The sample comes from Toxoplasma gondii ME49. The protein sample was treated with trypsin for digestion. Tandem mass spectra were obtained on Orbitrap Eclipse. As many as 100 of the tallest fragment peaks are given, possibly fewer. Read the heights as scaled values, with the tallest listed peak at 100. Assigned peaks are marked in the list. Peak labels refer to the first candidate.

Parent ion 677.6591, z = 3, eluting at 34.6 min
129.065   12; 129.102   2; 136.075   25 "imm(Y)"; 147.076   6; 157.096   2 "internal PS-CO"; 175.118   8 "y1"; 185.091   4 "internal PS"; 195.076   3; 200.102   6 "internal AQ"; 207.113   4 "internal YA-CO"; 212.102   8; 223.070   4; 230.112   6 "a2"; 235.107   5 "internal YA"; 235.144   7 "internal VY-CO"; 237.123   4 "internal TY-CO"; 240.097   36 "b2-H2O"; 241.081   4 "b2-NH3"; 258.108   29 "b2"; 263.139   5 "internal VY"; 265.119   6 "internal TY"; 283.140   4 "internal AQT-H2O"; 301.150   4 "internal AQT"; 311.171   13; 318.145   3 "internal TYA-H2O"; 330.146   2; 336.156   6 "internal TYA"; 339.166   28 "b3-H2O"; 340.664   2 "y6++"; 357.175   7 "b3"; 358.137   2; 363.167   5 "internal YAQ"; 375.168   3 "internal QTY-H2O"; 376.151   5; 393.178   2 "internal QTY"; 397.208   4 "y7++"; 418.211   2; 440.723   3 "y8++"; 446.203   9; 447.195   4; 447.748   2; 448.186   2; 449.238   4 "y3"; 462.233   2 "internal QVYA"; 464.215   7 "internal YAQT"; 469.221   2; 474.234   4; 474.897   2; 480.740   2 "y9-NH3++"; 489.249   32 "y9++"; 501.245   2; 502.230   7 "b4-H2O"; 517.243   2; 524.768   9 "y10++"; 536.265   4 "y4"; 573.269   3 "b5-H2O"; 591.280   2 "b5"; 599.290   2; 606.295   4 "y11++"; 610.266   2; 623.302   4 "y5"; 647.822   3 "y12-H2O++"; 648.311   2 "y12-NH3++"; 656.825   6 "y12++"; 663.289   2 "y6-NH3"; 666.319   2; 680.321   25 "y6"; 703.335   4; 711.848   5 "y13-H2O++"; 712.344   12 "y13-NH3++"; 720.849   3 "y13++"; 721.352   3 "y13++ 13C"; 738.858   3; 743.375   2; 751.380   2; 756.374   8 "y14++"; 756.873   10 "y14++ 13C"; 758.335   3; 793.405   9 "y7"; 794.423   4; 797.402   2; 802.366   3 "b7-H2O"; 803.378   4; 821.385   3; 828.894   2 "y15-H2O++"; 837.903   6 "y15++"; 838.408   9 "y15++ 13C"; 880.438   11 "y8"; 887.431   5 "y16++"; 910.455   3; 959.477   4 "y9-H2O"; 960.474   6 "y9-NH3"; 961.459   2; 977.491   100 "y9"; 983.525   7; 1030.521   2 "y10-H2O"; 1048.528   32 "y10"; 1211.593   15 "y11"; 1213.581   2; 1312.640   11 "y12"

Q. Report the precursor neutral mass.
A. That works out to 2029.955 Da: (m/z − 1.00728) × 3.

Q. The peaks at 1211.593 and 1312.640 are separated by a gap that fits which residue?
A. It works out to 101.047, which fits threonine (T) (residue mass 101.048).

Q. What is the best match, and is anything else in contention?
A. EQVYAQTYAPSLGSSHHR
Conf.: 99%
Alternative assignments: nothing close

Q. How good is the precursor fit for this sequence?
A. Calculation gives m/z 677.6608, hence an error of -2.5 ppm.